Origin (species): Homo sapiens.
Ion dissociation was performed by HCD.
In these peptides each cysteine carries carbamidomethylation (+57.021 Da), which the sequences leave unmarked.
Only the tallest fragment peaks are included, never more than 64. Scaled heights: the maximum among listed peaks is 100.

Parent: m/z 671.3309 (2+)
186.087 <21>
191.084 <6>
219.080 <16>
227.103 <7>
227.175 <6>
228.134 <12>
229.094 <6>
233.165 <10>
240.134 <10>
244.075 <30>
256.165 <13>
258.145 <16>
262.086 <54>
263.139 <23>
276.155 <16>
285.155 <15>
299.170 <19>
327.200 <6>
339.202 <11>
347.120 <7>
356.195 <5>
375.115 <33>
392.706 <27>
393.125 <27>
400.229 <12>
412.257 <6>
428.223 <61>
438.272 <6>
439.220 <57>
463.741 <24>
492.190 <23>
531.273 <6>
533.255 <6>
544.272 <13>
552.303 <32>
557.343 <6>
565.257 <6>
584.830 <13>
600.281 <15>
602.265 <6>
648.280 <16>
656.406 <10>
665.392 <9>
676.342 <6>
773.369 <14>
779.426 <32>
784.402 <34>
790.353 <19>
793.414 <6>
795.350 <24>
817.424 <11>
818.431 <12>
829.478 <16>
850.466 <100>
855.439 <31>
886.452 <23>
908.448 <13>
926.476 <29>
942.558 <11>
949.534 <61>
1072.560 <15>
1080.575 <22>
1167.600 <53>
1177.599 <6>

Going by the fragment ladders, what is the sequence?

The precursor is at m/z 671.3309, its charge is 2+, and its neutral mass is 1340.647 Da.

y ladder from the C-terminus, baseline water + proton = 19.018:
y2 276.155: +257.137 = a gap that could be E + K, or R + T
y3 439.220: +163.065 = Y
y4 552.303: +113.083 = L/I
y5 665.392: +113.089 = L/I
y6 779.426: +114.034 = N
y7 850.466: +71.040 = A
y8 949.534: +99.068 = V
y9 1080.575: +131.041 = M
y10 1167.600: +87.025 = S
Interval from the last y ion to the full peptide (MH+): 174.05 = a gap consistent with S + S

b series, N-terminal residue first, counted from a proton (1.007):
b2 262.086: +261.079 = a gap that could be C(+57.02) + T, or M(+15.99) + N
b3 393.125: +131.039 = M
b4 492.190: +99.065 = V
b(n) 790.353: +298.163 = a stretch that the mass alone does not identify

From these steps alone: [174.05 Da]SMVANLLY[257.137 Da]. Mass does not tell L from I, so L stands for either.

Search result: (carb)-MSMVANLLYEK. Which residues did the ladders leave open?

(carb)-M accounts for the 174.05 gap (calc. 174.046).
EK accounts for the 257.137 gap (calc. 257.138).
Its calculated mass is 1340.647 Da, and the precursor gives 1340.647.

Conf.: confident
Ions assigned: 276.155 (y_2) | 439.220 (y_3) | 552.303 (y_4) | 665.392 (y_5) | 779.426 (y_6) | 850.466 (y_7) | 949.534 (y_8) | 1080.575 (y_9) | 1167.600 (y_10) | 262.086 (b_2) | 393.125 (b_3) | 492.190 (b_4) | 790.353 (b_7) | 258.145 (y_2-H2O) | 244.075 (b_2-H2O) | 375.115 (b_3-H2O) | 186.087 (int AN) | 191.084 (int SM-CO) | 219.080 (int SM) | 227.175 (int LL) | 228.134 (int NL) | 285.155 (int VAN) | 299.170 (int ANL) | 412.257 (int ANLL)